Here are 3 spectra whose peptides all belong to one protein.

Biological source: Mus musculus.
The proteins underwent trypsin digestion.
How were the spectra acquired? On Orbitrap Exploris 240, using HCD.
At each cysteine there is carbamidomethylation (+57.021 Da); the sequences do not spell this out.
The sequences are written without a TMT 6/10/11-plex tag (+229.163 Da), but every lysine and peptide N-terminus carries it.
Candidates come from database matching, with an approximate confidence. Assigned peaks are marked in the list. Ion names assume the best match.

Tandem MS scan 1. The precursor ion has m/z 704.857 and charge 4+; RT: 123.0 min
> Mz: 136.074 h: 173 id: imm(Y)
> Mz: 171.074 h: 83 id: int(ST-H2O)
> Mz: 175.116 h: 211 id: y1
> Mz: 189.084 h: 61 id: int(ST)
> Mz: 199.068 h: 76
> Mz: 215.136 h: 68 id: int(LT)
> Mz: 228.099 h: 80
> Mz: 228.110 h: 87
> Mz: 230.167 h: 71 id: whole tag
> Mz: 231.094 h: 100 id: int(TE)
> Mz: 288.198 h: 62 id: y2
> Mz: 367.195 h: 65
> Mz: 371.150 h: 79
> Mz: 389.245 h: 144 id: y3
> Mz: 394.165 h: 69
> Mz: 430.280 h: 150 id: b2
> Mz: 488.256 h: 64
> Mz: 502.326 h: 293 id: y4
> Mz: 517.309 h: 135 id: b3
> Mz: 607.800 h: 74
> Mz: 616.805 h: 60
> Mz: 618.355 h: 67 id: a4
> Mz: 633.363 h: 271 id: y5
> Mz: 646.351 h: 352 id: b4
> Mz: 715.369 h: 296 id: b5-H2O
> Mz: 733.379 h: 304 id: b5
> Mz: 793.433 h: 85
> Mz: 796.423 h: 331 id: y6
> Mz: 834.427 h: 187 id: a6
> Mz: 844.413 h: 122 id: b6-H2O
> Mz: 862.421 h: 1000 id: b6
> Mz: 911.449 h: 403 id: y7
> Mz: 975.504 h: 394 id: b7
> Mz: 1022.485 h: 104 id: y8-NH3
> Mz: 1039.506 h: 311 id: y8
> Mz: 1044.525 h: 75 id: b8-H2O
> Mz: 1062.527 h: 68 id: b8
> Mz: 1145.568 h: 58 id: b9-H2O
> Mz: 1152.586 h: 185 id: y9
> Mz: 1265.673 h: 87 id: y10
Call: TVSESELSTSATELLQDYMLTLR [very strong]

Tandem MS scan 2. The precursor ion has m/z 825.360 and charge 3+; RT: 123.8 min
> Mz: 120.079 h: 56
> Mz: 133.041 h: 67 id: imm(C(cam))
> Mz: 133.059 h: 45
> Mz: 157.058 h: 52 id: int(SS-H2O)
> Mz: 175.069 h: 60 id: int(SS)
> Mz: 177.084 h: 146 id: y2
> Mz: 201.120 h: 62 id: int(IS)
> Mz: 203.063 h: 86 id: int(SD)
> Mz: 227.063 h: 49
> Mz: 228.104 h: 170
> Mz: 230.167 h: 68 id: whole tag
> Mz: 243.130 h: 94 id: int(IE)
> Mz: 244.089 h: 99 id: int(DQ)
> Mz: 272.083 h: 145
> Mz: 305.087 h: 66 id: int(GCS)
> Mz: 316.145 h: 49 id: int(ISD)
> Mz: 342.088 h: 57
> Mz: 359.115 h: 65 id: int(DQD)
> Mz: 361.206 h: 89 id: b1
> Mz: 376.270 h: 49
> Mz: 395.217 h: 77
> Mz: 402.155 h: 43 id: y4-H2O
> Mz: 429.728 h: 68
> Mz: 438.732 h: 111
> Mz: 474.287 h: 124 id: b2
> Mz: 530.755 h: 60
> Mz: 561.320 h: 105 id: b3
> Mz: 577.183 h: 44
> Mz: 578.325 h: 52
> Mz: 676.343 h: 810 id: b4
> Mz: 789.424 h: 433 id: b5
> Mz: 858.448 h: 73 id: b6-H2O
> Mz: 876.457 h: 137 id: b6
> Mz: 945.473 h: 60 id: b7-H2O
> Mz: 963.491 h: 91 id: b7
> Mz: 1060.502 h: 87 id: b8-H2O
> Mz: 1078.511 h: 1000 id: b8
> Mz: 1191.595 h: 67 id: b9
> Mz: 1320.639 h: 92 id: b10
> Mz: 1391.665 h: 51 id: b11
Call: MISDISSDIEALGCSMDQDSA [very strong]

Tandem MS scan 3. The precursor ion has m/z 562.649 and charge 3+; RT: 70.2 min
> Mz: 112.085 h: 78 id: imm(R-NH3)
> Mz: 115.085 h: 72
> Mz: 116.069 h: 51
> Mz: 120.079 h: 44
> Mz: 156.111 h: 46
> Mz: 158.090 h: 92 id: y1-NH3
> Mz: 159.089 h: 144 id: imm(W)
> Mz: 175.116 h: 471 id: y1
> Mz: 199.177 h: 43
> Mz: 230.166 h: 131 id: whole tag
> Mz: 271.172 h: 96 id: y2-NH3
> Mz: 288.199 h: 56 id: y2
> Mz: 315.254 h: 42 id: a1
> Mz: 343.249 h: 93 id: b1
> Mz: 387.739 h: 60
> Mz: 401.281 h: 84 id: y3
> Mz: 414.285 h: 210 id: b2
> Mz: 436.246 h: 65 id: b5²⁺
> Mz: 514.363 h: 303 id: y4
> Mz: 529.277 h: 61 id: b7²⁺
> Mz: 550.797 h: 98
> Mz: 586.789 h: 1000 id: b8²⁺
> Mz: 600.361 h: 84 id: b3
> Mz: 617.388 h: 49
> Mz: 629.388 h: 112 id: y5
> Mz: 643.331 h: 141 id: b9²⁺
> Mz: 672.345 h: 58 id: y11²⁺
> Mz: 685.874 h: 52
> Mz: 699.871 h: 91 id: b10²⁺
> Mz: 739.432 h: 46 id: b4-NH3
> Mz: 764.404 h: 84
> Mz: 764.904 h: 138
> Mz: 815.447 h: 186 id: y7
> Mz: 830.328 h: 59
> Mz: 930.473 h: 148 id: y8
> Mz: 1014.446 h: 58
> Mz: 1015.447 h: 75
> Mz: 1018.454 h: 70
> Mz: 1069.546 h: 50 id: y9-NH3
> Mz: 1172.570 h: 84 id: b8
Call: LAWRDGEDIILR [very strong]

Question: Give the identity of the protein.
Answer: Cerebral cavernous malformations protein 2 homolog (Ccm2, Q8K2Y9).

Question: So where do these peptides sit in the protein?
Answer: LAWRDGEDIILR (122-133), TVSESELSTSATELLQDYMLTLR (294-316), MISDISSDIEALGCSMDQDSA (433-453).

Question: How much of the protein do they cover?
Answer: They cover 56 of 453 residues (12%).